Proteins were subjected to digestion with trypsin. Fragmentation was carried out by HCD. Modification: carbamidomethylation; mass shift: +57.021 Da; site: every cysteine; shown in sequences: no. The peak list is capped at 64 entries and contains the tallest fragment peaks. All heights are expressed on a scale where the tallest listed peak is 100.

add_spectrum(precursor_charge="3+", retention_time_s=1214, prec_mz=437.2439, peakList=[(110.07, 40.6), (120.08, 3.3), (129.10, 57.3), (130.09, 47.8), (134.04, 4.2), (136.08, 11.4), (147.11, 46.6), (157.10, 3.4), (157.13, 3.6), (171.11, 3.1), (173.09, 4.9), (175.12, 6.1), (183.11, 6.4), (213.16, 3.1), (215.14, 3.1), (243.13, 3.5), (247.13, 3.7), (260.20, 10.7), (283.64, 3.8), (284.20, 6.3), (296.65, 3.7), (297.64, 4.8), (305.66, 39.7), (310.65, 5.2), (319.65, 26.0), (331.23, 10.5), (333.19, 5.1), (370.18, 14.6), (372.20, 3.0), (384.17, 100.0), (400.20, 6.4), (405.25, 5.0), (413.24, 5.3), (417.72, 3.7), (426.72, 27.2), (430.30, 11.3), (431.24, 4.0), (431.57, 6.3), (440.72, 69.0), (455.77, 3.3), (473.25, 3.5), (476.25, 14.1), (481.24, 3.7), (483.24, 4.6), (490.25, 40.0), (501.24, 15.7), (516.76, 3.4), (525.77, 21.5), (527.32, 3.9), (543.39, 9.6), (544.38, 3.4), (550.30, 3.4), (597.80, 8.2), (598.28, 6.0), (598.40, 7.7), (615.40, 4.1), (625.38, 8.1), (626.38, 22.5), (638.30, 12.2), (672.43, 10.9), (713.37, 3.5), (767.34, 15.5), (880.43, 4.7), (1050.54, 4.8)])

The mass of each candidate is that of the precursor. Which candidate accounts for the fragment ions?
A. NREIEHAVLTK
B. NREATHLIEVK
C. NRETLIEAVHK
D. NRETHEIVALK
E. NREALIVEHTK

Choice D, NRETHEIVALK.

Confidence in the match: 0.99
Assigned peaks: immonium H = 110.07; y1-H2O = 129.10; y1-NH3 = 130.09; y1 = 147.11; internal VA = 171.11; internal IV = 213.16; internal EI-CO = 215.14; internal EI = 243.13; y2 = 260.20; internal IVA = 284.20; b5-H2O 2+ = 310.65; b5 2+ = 319.65; y3 = 331.23; a3 = 372.20; b6 2+ = 384.17; b3 = 400.20; y7 2+ = 405.25; internal EIVA = 413.24; y4 = 430.30; prec-H2O 3+ = 431.24; prec-NH3 3+ = 431.57; b7 2+ = 440.72; y8 2+ = 455.77; a4 = 473.25; b8-H2O 2+ = 481.24; b4-H2O = 483.24; b8 2+ = 490.25; b4 = 501.24; b9-H2O 2+ = 516.76; b9 2+ = 525.77; y5 = 543.39; b5 = 638.30; y6 = 672.43; b6 = 767.34; b7 = 880.43; b9 = 1050.54